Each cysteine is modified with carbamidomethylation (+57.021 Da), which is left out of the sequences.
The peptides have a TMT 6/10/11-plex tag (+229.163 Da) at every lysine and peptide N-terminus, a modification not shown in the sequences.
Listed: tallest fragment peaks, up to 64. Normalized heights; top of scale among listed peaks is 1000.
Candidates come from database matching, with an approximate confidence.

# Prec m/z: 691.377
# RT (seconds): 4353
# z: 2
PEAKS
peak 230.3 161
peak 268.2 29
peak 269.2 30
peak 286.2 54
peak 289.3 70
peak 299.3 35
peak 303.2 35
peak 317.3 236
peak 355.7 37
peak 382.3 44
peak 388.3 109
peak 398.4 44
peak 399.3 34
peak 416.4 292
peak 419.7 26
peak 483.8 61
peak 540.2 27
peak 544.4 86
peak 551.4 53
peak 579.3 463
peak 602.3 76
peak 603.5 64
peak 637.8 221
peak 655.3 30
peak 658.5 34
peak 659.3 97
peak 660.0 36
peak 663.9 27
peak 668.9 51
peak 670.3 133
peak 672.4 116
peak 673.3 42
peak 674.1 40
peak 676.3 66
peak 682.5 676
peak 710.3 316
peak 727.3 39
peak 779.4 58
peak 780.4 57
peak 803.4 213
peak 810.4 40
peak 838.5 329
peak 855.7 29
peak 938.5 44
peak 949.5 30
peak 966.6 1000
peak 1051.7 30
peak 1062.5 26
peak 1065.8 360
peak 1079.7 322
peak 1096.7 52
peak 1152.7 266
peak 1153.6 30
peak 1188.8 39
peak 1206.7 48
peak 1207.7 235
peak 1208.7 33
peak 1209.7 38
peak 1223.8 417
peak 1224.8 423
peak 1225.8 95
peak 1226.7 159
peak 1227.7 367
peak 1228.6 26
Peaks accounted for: y2 +QR at 303.2 | y4 +QL at 544.4 | y5 +Q at 672.4 | y6 +M at 803.4 | y7 +Y at 966.6 | y8 +V at 1065.8 | b1 +S at 317.3 | b3 +VY at 579.3 | b4 +M at 710.3 | b5 +Q at 838.5 | b7 +QL at 1079.7 | b8 +Q at 1207.7 | y2-NH3 at 286.2 | y5-NH3 at 655.3 | b7-NH3 at 1062.5 | a1 at 289.3 | a2 at 388.3 | a3 at 551.4 | a6 at 938.5 | a7 at 1051.7 | y3 or b2 at 416.4 | p-H2O++ at 682.5 | y5 13C at 673.3 | b8 13C at 1208.7
Suggested sequence: SVYMQQLQR (99%)
Elemental formula: C57[13C]4H101N16[15N]O17S
Matched intensity: 59%
Backbone bonds with an ion: 7 of 8
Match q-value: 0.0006
Protein's organism: Paratrimastix pyriformis
Observed mass: 1380.739 Da
Specificity: one end was not made by the enzyme
Order not shown by the fragments: Q6-L7

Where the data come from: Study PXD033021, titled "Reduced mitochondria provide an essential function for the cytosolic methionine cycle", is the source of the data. The biological source of the sample is Paratrimastix pyriformis. The sample: material: cells; tmt channels: differential centrifugation subcellular fractions (LOPIT). Digest: trypsin. Tandem mass spectra were obtained on Orbitrap Fusion by means of CID fragmentation. MS2 resolution: low (0.5 m/z tolerance).